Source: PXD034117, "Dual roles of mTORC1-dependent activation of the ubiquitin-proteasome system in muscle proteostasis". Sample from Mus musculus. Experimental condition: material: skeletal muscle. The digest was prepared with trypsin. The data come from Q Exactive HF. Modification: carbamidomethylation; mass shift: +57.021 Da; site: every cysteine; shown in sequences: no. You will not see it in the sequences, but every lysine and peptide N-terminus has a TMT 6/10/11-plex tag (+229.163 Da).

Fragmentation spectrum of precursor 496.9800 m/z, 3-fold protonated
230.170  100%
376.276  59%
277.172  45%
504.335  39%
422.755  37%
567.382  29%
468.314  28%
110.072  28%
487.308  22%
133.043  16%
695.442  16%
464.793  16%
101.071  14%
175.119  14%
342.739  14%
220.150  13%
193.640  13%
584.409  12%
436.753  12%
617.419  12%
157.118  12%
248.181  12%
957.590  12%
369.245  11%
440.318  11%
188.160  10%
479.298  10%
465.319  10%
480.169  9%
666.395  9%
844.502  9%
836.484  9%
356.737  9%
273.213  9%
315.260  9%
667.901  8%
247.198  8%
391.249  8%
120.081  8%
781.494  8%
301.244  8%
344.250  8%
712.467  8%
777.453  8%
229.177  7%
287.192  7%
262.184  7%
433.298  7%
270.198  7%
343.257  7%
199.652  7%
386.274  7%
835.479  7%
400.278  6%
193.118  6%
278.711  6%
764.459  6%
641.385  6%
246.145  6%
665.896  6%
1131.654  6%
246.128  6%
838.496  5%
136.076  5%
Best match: RVVQCLQK, 90%
Mods: only the fixed ones; Intensity explained: 46%; Cleavages seen: 6 of 7; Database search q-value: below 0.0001; Neutral mass: 1487.918 Da
Assigned peaks:
230.170  100% = intact tag
376.276  59% = y1
277.172  45% = ?
504.335  39% = y2
422.755  37% = ?
567.382  29% = b3-NH3
468.314  28% = b2-NH3
110.072  28% = ?
487.308  22% = y2-NH3
133.043  16% = Imm-C(cam)
695.442  16% = b4-NH3
464.793  16% = ?
101.071  14% = Imm-Q
175.119  14% = ?
342.739  14% = ?
220.150  13% = ?
193.640  13% = b1++
584.409  12% = b3
436.753  12% = b5++
617.419  12% = y3
157.118  12% = ?
248.181  12% = ?
957.590  12% = ?
369.245  11% = ?
440.318  11% = ?
188.160  10% = ?
479.298  10% = ?
465.319  10% = ?
480.169  9% = ?
666.395  9% = ?
844.502  9% = ?
836.484  9% = ?
356.737  9% = b4++
273.213  9% = ?
315.260  9% = ?
667.901  8% = ?
247.198  8% = ?
391.249  8% = ?
120.081  8% = ?
781.494  8% = ?
301.244  8% = ?
344.250  8% = ?
712.467  8% = b4
777.453  8% = y4
229.177  7% = ?
287.192  7% = ?
262.184  7% = ?
433.298  7% = ?
270.198  7% = ?
343.257  7% = ?
199.652  7% = ?
386.274  7% = b1
835.479  7% = ?
400.278  6% = ?
193.118  6% = ?
278.711  6% = ?
764.459  6% = ?
641.385  6% = ?
246.145  6% = ?
665.896  6% = ?
1131.654  6% = ?
246.128  6% = ?
838.496  5% = ?
136.076  5% = ?